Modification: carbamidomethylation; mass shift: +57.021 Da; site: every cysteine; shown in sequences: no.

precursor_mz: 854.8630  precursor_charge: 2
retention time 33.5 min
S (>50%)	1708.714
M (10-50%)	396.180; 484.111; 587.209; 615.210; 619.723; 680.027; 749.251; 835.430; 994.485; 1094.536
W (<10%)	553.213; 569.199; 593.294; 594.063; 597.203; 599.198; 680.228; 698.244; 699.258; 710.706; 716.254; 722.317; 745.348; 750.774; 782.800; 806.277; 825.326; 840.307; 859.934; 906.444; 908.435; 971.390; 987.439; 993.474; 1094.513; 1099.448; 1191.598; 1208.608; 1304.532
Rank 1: EEY[Phospho]ITSALESTEEK (confidence 0.90)
Precursor mass error: -0.8 ppm
Intensity explained: 49%
Bonds covered: 5 of 13
Protein match: Kinesin-like protein KIF11 (KIF11, P52732)
Residues: 478-491
Organism: Homo sapiens
Precursor neutral mass: 1707.711 Da
Order not fixed by the main ion series: E1-I4, A7-L8, E9-T11, E12-K14
Peak identities: prec+ (1708.714), b3-H2O+ (484.111), b4+ (615.210), a4+ (587.209), y9+ isotope (994.485), y9+ (993.474), b11+ (1304.532), y8+ (906.444), y6+ (722.317), b5+ (716.254), b4-H2O+ (597.203), b5-H2O+ (698.244), y10+ (1094.513)

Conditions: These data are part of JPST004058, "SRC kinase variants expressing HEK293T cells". Species: Homo sapiens. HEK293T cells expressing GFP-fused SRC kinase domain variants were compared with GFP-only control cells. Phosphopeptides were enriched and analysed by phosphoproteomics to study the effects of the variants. Experimental condition: strain: HEK293T; material: cell lysate; extract: TiO2 phosphopeptide enrichment. The digestion used trypsin.